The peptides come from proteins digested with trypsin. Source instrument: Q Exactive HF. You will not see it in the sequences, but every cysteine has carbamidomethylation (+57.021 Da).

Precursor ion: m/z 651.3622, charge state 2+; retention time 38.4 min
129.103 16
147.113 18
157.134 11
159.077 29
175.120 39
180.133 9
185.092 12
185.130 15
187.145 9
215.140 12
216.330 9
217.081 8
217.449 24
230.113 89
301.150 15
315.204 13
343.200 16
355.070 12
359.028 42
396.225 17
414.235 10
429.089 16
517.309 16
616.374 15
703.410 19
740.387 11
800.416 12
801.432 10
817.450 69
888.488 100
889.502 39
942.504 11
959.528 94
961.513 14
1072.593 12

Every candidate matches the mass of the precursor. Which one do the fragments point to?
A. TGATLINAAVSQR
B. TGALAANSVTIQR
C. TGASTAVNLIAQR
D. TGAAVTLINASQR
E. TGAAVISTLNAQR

Pick B, TGALAANSVTIQR.

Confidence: very strong, 99%
Fragment annotation: {"y1": 175.120, "y4": 517.309, "y5": 616.374, "y6": 703.410, "y7": 817.450, "y8": 888.488, "y9": 959.528, "y10": 1072.593, "b2": 159.077, "b3": 230.113, "b4": 343.200, "b5": 414.235, "y7-NH3": 800.416, "y9-NH3": 942.504, "b5-H2O": 396.225, "a4": 315.204, "internal-AL-CO": 157.134, "internal-AL": 185.130, "internal-TI-CO": 187.145, "internal-TI": 215.140, "internal-NSV": 301.150}